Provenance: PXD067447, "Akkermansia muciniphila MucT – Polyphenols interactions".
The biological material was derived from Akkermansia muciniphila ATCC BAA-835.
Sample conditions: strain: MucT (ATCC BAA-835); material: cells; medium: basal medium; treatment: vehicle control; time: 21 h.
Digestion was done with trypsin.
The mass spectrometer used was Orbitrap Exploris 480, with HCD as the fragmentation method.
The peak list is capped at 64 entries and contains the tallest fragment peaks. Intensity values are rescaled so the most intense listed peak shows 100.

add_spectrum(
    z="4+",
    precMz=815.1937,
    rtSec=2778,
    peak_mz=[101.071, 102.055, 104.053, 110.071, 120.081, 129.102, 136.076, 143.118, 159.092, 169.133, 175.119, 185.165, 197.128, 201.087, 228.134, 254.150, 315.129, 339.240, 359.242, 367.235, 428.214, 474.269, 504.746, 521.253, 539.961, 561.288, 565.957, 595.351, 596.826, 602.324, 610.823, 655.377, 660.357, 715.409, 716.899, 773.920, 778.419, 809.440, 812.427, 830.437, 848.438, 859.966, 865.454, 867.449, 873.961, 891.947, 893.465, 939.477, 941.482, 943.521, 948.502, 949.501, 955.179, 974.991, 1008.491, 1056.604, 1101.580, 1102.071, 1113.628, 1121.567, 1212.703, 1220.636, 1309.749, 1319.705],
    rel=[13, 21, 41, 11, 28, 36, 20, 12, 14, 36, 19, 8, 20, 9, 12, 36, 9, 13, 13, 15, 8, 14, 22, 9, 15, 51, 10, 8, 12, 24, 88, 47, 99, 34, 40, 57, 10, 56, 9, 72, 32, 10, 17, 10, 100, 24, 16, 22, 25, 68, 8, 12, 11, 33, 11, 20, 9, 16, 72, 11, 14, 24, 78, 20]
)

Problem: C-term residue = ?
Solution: R = arginine.

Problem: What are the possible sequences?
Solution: AVSNRHIDDLVVLNAEMAPVGIIDLQDLAR
Posterior probability: 90%

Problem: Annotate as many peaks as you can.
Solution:
- 873.961: b16²⁺
- 660.357: b12²⁺
- 610.823: b11²⁺
- 1309.749: y12
- 1113.628: y10
- 830.437: y7
- 943.521: y8
- 773.920: b14²⁺
- 809.440: b15²⁺
- 561.288: b10²⁺
- 655.377: y12²⁺
- 104.053: imm M
- 716.899: b13²⁺
- 254.150: int(PVG)
- 169.133: int(PV-CO)
- 715.409: y6
- 974.991: b18²⁺
- 1220.636: b11
- 602.324: y5
- 939.477: b17²⁺
- 504.746: b9²⁺
- 102.055: imm E
- 197.128: int(PV)
- 1319.705: b12
- 1056.604: y9
- 175.119: y1
- 865.454: b16-NH3²⁺
- 893.465: b8
- 367.235: int(PVGI)
- 539.961: b15³⁺
- 1212.703: y11
- 474.269: y4
- 359.242: y3
- 101.071: imm Q
- 228.134: int(LN)
- 143.118: a2
- 1008.491: b9
- 110.071: imm H
- 1121.567: b10
- 201.087: int(AE)
- 1101.580: b21²⁺
- 812.427: y7-H2O
- 315.129: int(NAE)
- 428.214: int(LNAE)